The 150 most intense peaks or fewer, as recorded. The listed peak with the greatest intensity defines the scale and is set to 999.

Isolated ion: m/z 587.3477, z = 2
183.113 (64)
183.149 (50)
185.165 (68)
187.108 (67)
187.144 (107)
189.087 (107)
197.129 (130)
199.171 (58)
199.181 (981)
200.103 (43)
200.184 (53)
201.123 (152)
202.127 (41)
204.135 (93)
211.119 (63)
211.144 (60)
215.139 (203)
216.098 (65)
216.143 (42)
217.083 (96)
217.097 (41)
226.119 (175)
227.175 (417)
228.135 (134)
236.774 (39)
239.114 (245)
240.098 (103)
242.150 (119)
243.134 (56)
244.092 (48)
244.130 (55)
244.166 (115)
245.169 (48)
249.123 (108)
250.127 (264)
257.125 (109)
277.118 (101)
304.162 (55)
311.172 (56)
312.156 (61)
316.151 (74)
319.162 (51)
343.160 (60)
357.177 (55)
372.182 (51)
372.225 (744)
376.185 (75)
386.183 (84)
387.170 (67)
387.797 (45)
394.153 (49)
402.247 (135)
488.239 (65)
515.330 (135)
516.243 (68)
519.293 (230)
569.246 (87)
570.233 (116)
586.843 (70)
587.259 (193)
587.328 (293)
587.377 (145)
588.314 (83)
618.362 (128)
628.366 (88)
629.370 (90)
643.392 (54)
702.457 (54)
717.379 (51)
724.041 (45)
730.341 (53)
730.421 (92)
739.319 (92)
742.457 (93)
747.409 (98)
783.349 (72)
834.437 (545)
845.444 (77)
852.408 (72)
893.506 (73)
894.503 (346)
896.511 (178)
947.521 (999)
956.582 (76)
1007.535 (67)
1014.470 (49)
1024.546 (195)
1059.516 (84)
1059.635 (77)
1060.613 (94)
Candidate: IILSEVFPQK (prob. 0.99)
Modifications: none; Formula: C56H92N12O15; Monoisotopic mass: 1172.6805 Da; Error: +0.3 ppm; Explained intensity: 38%; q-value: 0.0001; Protein: 2-(3-amino-3-carboxypropyl)histidine synthase subunit 1 (DPH1, P40487); Organism: Saccharomyces cerevisiae; Observed mass: 1172.681 Da
Peak labels: 199.181 a2, 200.184 a2 isotope, 227.175 b2, 316.151 int. SEV, 372.225 y3, 376.185 int. EVF, 519.293 y4, 618.362 y5, 747.409 y6, 834.437 y7, 947.521 y8, 1060.613 y9

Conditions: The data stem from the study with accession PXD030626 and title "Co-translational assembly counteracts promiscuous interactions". The sample originates from Saccharomyces cerevisiae. Conditions of this sample: material: affinity pull-down eluate. Proteins were proteolysed with trypsin. MS used: Orbitrap Fusion Lumos. Charge deconvolution was applied to those fragments whose charge was readable.